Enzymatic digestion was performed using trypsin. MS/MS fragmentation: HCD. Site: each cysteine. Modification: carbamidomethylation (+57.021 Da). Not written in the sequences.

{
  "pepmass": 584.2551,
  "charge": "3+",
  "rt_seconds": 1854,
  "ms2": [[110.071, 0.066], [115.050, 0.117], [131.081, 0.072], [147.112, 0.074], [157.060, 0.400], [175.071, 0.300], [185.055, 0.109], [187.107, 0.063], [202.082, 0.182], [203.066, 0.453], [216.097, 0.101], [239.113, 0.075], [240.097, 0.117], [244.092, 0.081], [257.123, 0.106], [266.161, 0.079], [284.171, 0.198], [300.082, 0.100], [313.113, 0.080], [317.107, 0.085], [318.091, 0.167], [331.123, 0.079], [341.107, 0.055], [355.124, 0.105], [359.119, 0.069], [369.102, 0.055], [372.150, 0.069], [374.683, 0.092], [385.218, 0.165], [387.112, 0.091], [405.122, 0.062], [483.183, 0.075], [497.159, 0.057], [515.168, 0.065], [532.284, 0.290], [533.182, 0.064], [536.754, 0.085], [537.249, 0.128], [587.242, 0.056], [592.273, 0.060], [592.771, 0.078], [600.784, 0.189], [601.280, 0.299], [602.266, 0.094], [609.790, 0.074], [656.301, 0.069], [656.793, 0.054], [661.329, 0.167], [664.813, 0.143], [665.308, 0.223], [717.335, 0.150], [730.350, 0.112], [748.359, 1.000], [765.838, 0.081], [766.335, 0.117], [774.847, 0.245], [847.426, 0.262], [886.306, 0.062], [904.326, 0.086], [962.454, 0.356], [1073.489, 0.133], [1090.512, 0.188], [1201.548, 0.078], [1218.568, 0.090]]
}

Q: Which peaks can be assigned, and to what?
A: H immonium 110.071, y1 147.112, a2 175.071, b2-H2O 185.055, internal-VS 187.107, b2 203.066, internal-SQ 216.097, internal-TH 239.113, internal-QD 244.092, internal-QQ 257.123, y2-H2O 266.161, y2 284.171, b3-H2O 300.082, internal-DSQ-H2O 313.113, b3 318.091, internal-DSQ 331.123, internal-QQD 372.150, y6^2 374.683, y3 385.218, b4-H2O 387.112, b4 405.122, b5-H2O 515.168, y4 532.284, b5 533.182, y9-H2O^2 536.754, y9-NH3^2 537.249, y10-H2O^2 600.784, y10-NH3^2 601.280, y10^2 609.790, y5 661.329, y11-H2O^2 664.813, y11-NH3^2 665.308, y12^2 717.335, y6-H2O 730.350, y6 748.359, y13-H2O^2 765.838, y13-NH3^2 766.335, y13^2 774.847, y7 847.426, b8-H2O 886.306, b8 904.326, y8 962.454, y9-NH3 1073.489, y9 1090.512, y10-NH3 1201.548, y10 1218.568

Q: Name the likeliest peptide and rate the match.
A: SN(+0.98)DSQQQDVSEFTHK
How sure: 0.99

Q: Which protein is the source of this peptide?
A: Ubiquitin carboxyl-terminal hydrolase 25 (USP25, Q9UHP3), residues 255 to 269.

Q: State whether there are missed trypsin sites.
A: The peptide contains none.